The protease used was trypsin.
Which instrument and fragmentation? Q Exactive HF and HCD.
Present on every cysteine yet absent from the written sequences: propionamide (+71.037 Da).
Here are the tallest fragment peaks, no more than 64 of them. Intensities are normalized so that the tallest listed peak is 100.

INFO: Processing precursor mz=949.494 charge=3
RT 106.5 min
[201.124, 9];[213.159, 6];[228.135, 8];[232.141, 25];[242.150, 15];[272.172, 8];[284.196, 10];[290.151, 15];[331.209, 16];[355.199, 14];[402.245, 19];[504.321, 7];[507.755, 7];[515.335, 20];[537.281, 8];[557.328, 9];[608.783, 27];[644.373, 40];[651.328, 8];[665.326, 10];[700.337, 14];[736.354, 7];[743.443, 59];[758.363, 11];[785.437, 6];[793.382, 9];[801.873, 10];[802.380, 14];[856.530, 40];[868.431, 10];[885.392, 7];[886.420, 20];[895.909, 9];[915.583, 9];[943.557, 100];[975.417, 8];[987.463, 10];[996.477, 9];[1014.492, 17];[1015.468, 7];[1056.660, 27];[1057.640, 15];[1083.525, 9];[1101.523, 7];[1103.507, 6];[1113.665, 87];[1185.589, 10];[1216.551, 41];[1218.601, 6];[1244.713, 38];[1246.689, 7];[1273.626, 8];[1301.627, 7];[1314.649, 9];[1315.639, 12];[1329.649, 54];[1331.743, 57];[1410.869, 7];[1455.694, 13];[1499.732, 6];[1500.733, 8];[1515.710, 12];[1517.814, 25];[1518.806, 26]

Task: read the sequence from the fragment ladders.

The precursor at m/z 949.494, charge 3+, has a neutral mass of 2845.460 Da.

Take water plus a proton (19.018) as the start and read the y series from the C-terminus:
y2 232.141: +213.123 = a gap that fits G + R, or N + V (order open)
y3 331.209: +99.068 = V
y4 402.245: +71.036 = A
y5 515.335: +113.090 = L/I
y6 644.373: +129.038 = E
y7 743.443: +99.070 = V
y8 856.530: +113.087 = L/I
y9 943.557: +87.027 = S
y10 1056.660: +113.103 = L/I
y11 1113.665: +57.005 = G
y12 1244.713: +131.048 = M
y13 1331.743: +87.030 = S
y14 1517.814: +186.071 = W
From the last y ion to the whole peptide (MH+): 1328.65 = a gap of unknown composition

b series (read from the N-terminus; start 1.007, a proton):
b2 242.150: +241.143 = a gap that fits L/I + Q (order open)
b 537.281: +295.131 = a gap of unknown composition
b 700.337: +163.056 = Y
b 1014.492: +314.155 = a gap that fits K + W, or Q + W (order open)
b 1101.523: +87.031 = S
b 1216.551: +115.028 = D
b 1329.649: +113.098 = L/I
b 1515.710: +186.061 = W

From these steps alone: <241.143><295.131>Y<314.155>SDLWSMGLSLVELAV<213.123>. Each L may be isoleucine.

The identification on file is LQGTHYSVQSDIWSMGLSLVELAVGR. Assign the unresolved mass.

241.143 Da is LQ, whose residues add up to 241.143.
295.131 Da is GTH, whose residues add up to 295.128.
314.155 Da is SVQ, whose residues add up to 314.159.
213.123 Da is GR, whose residues add up to 213.123.
Calculated mass 2845.443 Da; observed 2845.460 Da.

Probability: 99%
Peak assignments: 232.141 = y2 | 331.209 = y3 | 402.245 = y4 | 515.335 = y5 | 644.373 = y6 | 743.443 = y7 | 856.530 = y8 | 943.557 = y9 | 1056.660 = y10 | 1113.665 = y11 | 557.328 = y11²⁺ | 1244.713 = y12 | 1331.743 = y13 | 1517.814 = y14 | 242.150 = b2 | 537.281 = b5 | 700.337 = b6 | 1014.492 = b9 | 507.755 = b9²⁺ | 1101.523 = b10 | 1216.551 = b11 | 608.783 = b11²⁺ | 1329.649 = b12 | 665.326 = b12²⁺ | 1515.710 = b13 | 758.363 = b13²⁺ | 801.873 = b14²⁺ | 895.909 = b16²⁺ | 868.431 = b8-H2O | 996.477 = b9-H2O | 1083.525 = b10-H2O | 793.382 = b14-NH3²⁺ | 987.463 = b18-NH3²⁺ | 201.124 = int(LS) | 213.159 = int(LV) | 228.135 = int(VQ) | 284.196 = int(LAV) | 802.380 = b14²⁺ M+1 | 1518.806 = y14 M+1